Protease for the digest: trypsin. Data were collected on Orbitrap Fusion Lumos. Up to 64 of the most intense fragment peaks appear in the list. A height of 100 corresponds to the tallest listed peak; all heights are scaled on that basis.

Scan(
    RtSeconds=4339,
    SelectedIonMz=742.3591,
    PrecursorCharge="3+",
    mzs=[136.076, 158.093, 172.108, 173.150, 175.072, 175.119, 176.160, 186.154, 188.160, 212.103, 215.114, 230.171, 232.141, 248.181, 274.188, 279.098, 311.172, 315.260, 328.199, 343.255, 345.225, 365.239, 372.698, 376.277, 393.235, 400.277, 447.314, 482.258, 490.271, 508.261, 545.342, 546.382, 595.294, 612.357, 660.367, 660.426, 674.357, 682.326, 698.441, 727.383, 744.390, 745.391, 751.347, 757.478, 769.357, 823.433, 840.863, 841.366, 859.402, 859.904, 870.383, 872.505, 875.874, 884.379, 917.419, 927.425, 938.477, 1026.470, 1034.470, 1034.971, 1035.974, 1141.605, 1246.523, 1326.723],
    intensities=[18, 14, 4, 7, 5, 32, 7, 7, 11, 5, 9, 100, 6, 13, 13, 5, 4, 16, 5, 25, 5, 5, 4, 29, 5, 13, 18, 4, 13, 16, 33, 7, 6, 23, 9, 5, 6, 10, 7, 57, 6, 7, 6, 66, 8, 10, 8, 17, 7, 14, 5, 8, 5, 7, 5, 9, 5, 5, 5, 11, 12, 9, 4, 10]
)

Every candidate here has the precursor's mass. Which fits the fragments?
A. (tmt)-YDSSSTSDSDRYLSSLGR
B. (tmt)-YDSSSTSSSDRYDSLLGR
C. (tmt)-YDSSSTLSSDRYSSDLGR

Option B, (tmt)-YDSSSTSSSDRYDSLLGR.

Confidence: 99%
Annotated peaks: {"136.076": "imm. Y", "158.093": "y1-NH3", "175.119": "y1", "215.114": "y2-NH3", "230.171": "whole tag", "232.141": "y2", "328.199": "y3-NH3", "345.225": "y3", "365.239": "a1", "393.235": "b1", "490.271": "y8++", "508.261": "b2", "545.342": "y5", "595.294": "b3", "660.367": "y6", "682.326": "b4", "751.347": "b5-H2O", "769.357": "b5", "823.433": "y7", "840.863": "b13++", "859.402": "y16++", "859.904": "y16++ M+1", "875.874": "b14-NH3++", "884.379": "b14++", "1246.523": "b10"}
Looks chimeric with: (tmt)-LGPDDPNVAK(tmt) (2+, m/z 742.43): y1 376.277, b2 400.277, y2 447.314, y3 546.382, b4 612.357, y4 660.426, b5 727.383, y5 757.478, y6 872.505, b7 938.477, y9 1141.605